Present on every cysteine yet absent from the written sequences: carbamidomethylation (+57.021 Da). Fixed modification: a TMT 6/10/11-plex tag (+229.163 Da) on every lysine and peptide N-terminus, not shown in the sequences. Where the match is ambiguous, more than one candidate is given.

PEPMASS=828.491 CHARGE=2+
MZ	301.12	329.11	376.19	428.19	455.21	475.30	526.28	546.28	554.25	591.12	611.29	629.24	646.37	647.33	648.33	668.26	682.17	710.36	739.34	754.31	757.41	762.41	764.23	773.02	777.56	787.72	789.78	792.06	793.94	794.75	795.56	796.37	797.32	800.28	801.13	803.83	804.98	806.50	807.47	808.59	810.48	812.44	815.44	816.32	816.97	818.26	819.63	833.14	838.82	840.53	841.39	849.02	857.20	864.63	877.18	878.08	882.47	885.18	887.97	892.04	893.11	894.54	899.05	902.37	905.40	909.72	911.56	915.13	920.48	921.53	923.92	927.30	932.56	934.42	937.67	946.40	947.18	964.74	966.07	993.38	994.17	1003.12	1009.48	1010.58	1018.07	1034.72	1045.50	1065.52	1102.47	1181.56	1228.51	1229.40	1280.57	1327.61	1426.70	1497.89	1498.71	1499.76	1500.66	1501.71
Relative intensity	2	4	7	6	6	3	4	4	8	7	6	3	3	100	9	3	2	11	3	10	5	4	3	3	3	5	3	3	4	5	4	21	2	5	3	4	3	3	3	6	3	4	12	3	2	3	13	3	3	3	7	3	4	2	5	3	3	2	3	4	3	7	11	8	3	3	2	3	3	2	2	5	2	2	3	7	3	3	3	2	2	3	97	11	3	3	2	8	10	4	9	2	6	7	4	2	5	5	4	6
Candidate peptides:
  PQVGVIADPSSK	confident, 99%
Mods: only the fixed ones
Elemental formula: C68[13C]8H128N16[15N]2O22
Calculated monoisotopic mass: 1654.9660 Da
Intensity explained: 50%
Bonds covered: 7 of 11
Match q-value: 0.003
Protein: Collagen alpha-1(XII) chain (COL12A1, Q99715)
Protein's organism: Homo sapiens
Explained peaks: 376.19 (y1); 455.21 (b2); 526.28 (a3); 554.25 (b3); 611.29 (b4); 647.33 (y4); 648.33 (y4 isotope); 710.36 (b5); 762.41 (y5); 806.50 (b6-17); 815.44 (y6-18); 819.63 (prec-18^2+); 894.54 (b7); 946.40 (y7); 1009.48 (b8); 1010.58 (b8 isotope); 1045.50 (y8); 1102.47 (y9); 1280.57 (b11)

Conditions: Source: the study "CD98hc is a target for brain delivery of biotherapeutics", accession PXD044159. The sample was taken from Homo sapiens. Protein cleavage by trypsin. Spectra were recorded on Orbitrap Fusion using CID fragmentation. Expect fragment mass errors of up to 0.5 m/z.